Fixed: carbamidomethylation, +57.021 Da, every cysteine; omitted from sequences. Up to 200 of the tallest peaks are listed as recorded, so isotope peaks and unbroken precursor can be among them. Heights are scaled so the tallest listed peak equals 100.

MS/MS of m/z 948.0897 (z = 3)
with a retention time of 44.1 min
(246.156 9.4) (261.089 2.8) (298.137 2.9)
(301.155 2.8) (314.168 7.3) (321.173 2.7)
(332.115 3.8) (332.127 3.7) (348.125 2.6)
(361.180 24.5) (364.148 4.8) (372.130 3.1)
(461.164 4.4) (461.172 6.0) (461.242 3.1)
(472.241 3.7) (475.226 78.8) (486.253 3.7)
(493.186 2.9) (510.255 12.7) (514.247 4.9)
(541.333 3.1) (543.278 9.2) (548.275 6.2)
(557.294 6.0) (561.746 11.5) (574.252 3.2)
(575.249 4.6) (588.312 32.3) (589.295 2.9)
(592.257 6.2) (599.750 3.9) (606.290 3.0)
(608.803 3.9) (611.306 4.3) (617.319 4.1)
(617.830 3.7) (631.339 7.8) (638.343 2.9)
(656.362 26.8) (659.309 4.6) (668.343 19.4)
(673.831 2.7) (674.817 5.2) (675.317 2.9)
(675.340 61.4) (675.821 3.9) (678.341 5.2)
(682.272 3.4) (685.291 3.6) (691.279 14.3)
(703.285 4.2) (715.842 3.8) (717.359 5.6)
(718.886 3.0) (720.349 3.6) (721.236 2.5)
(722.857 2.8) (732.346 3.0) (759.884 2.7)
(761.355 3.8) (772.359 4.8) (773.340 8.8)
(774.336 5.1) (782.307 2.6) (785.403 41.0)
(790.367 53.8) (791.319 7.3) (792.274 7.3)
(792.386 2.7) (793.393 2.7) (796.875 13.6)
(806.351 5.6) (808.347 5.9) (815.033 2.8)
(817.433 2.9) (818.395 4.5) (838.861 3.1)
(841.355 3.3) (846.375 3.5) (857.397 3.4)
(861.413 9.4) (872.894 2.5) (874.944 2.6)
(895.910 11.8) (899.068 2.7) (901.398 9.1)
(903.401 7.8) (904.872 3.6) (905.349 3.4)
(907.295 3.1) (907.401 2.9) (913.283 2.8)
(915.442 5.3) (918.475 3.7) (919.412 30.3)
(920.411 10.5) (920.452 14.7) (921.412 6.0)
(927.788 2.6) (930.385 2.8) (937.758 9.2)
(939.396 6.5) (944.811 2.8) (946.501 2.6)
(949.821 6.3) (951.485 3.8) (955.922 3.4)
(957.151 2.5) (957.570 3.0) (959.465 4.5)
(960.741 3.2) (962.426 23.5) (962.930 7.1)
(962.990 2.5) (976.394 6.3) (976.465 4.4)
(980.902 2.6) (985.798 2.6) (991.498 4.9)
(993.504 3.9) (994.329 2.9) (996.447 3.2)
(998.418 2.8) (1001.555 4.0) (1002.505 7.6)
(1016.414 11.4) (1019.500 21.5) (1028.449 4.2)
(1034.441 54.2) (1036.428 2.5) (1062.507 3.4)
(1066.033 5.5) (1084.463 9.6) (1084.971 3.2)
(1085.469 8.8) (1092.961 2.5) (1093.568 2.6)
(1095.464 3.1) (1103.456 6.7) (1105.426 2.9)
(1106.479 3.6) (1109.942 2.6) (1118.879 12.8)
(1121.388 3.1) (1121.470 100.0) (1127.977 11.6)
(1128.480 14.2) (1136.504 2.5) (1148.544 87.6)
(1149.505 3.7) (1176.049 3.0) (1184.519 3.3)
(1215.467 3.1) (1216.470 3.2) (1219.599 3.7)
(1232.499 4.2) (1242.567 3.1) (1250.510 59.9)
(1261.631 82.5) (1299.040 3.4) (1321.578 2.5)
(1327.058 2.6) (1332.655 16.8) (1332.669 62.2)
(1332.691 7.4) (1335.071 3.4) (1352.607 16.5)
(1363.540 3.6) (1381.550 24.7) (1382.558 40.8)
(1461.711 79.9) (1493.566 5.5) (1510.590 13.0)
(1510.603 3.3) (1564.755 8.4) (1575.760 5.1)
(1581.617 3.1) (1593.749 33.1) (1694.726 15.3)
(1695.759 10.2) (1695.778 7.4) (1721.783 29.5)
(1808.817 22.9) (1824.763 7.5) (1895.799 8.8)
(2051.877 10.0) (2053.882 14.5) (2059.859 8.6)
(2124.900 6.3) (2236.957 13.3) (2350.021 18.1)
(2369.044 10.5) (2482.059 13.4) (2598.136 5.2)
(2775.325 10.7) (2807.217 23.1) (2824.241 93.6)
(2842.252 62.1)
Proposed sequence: DLKDALEYAELAEMESDEDSLNDAR
Confidence: 99%
Molecular formula: C117H184N30O50S
Precursor error: -0.9 ppm
Cleavages seen: 19 of 24
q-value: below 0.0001
Observed mass: 2841.247 Da
What each peak is:
  246.156 y2
  261.089 int. EM
  314.168 int. ALE
  332.127 int. AEM
  361.180 y3
  364.148 int. EYA
  461.172 int. AEME
  472.241 b4
  475.226 y4
  510.255 b9 2+
  543.278 b5
  588.312 y5
  638.343 b6-H2O
  656.362 b6
  675.340 y6
  682.272 y12-H2O 2+
  691.279 y12 2+
  772.359 y7-H2O
  773.340 y7-NH3
  774.336 y7-NH3 isotope
  782.307 y14-H2O 2+
  785.403 b7
  790.367 y7
  791.319 y14 2+
  796.875 b14 2+
  838.861 y15-H2O 2+
  895.910 b16-H2O 2+
  901.398 y8-H2O
  919.412 y8
  920.411 y8 isotope
  921.412 y8 2nd isotope
  939.396 y17-NH3 2+
  962.426 b17 2+
  962.930 b17 2+ isotope
  1016.414 y9-H2O
  1019.500 b9
  1034.441 y9
  1084.463 b19 2+
  1084.971 b19 2+ isotope
  1103.456 y10-H2O
  1121.470 y10
  1127.977 b20 2+
  1128.480 b20 2+ isotope
  1148.544 b10
  1184.519 b21 2+
  1232.499 y11-H2O
  1250.510 y11
  1261.631 b11
  1299.040 b23 2+
  1332.669 b12
  1363.540 y12-H2O
  1381.550 y12
  1382.558 y12 isotope
  1461.711 b13
  1493.566 y13-NH3
  1510.590 y13
  1581.617 y14
  1694.726 y15
  1721.783 b15
  1808.817 b16
  2236.957 b20-H2O
  2350.021 b21-H2O
  2482.059 b22
  2842.252 parent

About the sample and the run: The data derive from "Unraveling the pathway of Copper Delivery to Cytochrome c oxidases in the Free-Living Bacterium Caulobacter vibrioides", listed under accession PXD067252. Sample species: Caulobacter vibrioides NA1000. Conditions of this sample: strain: NA1000; material: whole cells. Protein digestion was performed with trypsin. The instrument used was timsTOF Pro.